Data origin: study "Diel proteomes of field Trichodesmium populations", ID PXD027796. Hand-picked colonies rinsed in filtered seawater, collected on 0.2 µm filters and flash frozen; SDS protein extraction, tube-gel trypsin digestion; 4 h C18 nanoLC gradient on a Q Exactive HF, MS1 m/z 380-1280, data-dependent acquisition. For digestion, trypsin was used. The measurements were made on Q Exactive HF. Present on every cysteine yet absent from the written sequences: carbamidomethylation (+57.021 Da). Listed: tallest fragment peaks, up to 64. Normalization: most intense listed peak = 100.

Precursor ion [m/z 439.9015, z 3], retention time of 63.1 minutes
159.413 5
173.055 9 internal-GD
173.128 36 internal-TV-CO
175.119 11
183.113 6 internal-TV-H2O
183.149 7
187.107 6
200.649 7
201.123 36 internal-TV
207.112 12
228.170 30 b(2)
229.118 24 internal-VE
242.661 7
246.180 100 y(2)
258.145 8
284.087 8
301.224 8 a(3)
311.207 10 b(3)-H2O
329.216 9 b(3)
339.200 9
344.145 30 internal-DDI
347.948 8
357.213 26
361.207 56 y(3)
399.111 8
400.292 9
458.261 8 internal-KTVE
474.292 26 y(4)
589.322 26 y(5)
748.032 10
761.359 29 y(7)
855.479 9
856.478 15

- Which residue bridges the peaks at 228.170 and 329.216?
  The gap comes to 101.046. The residue that fits is threonine (T), residue mass 101.048.

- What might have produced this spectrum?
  {"VKTVEGDDIDVK": "99%"}